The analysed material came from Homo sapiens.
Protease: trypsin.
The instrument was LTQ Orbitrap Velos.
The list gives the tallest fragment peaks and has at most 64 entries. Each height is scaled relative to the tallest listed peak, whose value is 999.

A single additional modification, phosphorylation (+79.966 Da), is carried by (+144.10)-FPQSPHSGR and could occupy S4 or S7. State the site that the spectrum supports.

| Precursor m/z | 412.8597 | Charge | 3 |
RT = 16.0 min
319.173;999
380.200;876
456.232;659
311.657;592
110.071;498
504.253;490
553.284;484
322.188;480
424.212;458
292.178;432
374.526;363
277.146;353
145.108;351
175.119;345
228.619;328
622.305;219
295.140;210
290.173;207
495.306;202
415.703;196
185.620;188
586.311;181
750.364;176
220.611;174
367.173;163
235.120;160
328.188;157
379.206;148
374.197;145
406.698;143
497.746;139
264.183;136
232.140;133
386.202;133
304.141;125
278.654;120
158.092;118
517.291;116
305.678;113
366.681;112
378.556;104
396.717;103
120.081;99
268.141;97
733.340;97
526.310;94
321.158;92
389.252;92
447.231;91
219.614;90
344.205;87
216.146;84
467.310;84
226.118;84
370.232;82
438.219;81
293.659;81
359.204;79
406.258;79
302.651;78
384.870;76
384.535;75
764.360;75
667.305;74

Site = S4; peptide = (+144.10)-FPQS(+79.97)PHSGR. There is a fit between y_3 at 319.173, y_4 at 456.232 and y_5 at 553.284 and S4, and none between y_3 at 319.173, y_4 at 456.232 and y_5 at 553.284 and S7.

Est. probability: 99%
Ions assigned:
| m/z | ion |
|---|---|
| 110.071 | immonium H |
| 120.081 | immonium F |
| 145.108 | cleaved tag |
| 158.092 | y_1-NH3 |
| 175.119 | y_1 |
| 219.614 | y_4-H2O++ |
| 226.118 | internal PQ |
| 228.619 | y_4++ |
| 232.140 | y_2 |
| 235.120 | internal PH |
| 264.183 | a_1 |
| 268.141 | y_5-H2O++ |
| 277.146 | y_5++ |
| 292.178 | b_1 |
| 311.657 | y_6-H3PO4++ |
| 319.173 | y_3 |
| 380.200 | p-H3PO4+++ |
| 424.212 | y_8-H3PO4++ |
| 438.219 | y_4-H2O |
| 456.232 | y_4 |
| 517.291 | b_3 |
| 553.284 | y_5 |
| 586.311 | b_4-H3PO4 |
| 622.305 | y_6-H3PO4 |
| 750.364 | y_7-H3PO4 |